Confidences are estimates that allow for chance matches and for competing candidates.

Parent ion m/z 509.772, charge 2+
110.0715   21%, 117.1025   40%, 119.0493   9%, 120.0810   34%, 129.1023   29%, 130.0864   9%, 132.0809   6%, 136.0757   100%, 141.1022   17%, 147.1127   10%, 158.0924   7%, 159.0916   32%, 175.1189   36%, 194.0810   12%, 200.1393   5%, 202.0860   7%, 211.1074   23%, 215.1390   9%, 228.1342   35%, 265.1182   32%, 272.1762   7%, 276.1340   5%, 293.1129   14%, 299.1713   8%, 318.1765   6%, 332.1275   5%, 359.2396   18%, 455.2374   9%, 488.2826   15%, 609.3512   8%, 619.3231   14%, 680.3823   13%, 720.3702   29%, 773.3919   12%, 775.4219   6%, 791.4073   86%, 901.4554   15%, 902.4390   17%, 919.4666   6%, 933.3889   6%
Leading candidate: VQATMEALR
Match probability: 99%
PTMs: none
Elemental formula: C42H75N13O14S
Monoisotopic mass: 1017.5277 Da
Matched intensity: 43%
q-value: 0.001
Source protein: Glucose-fructose oxidoreductase domain-containing protein 1 (LOC118272379, A0A2H1W703)
Position in protein: 356-364
Observed mass: 1017.529 Da
Order not fixed by the main ion series: A7-L8
Marked peaks: {"158.0924": "y1-NH3", "175.1189": "y1", "200.1393": "a2", "211.1074": "b2-NH3", "228.1342": "b2", "299.1713": "b3", "332.1275": "MEA internal", "359.2396": "y3", "488.2826": "y4", "619.3231": "y5", "720.3702": "y6", "773.3919": "y7-H2O", "791.4073": "y7", "901.4554": "y8-H2O", "902.4390": "y8-NH3", "919.4666": "y8"}

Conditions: Organisms in this study: Spodoptera frugiperda and Trichoplusia ni. Sample details: strain: Sf21; material: cells; extract: tryptic peptides, high pH reversed-phase prefractionated; method: MaxQuant Andromeda peak list, HCD FTMS. Proteins were cut into peptides with trypsin. Fragment peaks have been charge-reduced to 1+ wherever their charge could be determined.